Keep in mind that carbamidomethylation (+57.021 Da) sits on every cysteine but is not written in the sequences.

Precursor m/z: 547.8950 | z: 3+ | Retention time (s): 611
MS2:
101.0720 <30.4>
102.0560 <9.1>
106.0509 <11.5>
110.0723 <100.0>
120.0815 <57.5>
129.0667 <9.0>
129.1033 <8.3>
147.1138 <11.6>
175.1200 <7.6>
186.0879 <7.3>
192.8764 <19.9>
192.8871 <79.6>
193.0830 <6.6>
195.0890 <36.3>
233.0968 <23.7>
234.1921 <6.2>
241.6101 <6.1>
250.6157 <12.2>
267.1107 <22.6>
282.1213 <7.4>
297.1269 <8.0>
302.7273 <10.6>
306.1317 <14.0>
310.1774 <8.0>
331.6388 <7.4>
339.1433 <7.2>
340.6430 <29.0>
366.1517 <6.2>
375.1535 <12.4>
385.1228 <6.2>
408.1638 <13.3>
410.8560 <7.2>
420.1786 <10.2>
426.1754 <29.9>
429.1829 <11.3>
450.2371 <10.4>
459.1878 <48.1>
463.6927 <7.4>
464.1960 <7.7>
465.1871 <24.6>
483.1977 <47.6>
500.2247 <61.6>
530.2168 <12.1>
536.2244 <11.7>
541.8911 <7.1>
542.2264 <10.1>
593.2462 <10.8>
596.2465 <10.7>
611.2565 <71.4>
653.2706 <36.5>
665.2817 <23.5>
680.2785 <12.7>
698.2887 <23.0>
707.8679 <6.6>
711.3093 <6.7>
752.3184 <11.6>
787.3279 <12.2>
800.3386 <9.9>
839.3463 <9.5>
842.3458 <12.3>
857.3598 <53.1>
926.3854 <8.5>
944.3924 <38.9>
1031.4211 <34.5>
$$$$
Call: HGSGSGQSSGFGHHESS
Certainty: almost certain, 99%
Also possible: -
Modified residues: none
Monoisotopic mass: 1640.6564 Da
Intensity explained: 71%
Protein: Hornerin (HRNR, Q86YZ3)
Species: Homo sapiens
Residues whose order the peaks leave open: H1-G2, H14-E15
Assignments: 101.0720 = immonium Q; 102.0560 = immonium E; 106.0509 = y1; 110.0723 = immonium H; 120.0815 = immonium F; 186.0879 = int(GQ); 193.0830 = y2; 195.0890 = b2; 233.0968 = b6-H2O²⁺; 267.1107 = int(HE); 282.1213 = b3; 297.1269 = b7-H2O²⁺; 306.1317 = b7²⁺; 339.1433 = b4; 340.6430 = b8-H2O²⁺; 408.1638 = b5-H2O; 420.1786 = y8-H2O²⁺; 426.1754 = b5; 429.1829 = y8²⁺; 459.1878 = y4; 463.6927 = y9-H2O²⁺; 464.1960 = y9-H2O²⁺ iso1; 465.1871 = b6-H2O; 483.1977 = b6; 541.8911 = precursor-H2O³⁺; 542.2264 = precursor-NH3³⁺; 593.2462 = b7-H2O; 596.2465 = y5; 611.2565 = b7; 653.2706 = y6; 680.2785 = b8-H2O; 698.2887 = b8; 800.3386 = y7; 839.3463 = y8-H2O; 842.3458 = b10; 857.3598 = y8; 926.3854 = y9-H2O; 944.3924 = y9; 1031.4211 = y10

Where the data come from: Species sampled: Homo sapiens. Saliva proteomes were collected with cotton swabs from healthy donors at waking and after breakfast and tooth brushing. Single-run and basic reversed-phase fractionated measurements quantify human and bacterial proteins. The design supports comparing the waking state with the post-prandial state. Conditions of this sample: material: saliva; clinical group: healthy. Fragmentation type: HCD.